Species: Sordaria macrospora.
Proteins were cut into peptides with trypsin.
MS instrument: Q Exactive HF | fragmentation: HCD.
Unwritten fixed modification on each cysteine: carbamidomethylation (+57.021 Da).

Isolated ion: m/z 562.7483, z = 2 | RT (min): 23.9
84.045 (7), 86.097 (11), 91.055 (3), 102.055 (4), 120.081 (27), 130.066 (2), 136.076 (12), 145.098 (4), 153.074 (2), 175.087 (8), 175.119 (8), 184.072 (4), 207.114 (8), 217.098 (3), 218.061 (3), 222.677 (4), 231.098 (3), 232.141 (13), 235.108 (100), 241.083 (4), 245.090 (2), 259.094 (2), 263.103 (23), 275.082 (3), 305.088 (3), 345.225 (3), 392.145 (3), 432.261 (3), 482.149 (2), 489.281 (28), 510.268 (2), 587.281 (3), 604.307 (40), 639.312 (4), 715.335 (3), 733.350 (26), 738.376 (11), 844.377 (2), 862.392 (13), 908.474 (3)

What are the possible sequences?
DFEEN[Deamidated]GSLGR - 0.99

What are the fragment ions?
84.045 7 Imm-E-H2O
86.097 11 Imm-L/I
91.055 3 ?
102.055 4 Imm-E
120.081 27 Imm-F
130.066 2 ?
136.076 12 ?
145.098 4 ?
153.074 2 ?
175.087 8 ?
175.119 8 y1
184.072 4 ?
207.114 8 ?
217.098 3 ?
218.061 3 ?
222.677 4 ?
231.098 3 int. EE-CO
232.141 13 y2
235.108 100 a2
241.083 4 int. EE-H2O
245.090 2 b2-H2O
259.094 2 int. EE
263.103 23 b2
275.082 3 ?
305.088 3 ?
345.225 3 y3
392.145 3 b3
432.261 3 y4
482.149 2 ?
489.281 28 y5
510.268 2 ?
587.281 3 y6-NH3
604.307 40 y6
639.312 4 ?
715.335 3 y7-H2O
733.350 26 y7
738.376 11 ?
844.377 2 y8-H2O
862.392 13 y8
908.474 3 ?

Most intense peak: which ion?
m/z 235.108 = a2; the first 2 residues (DF), charge 1+, minus CO.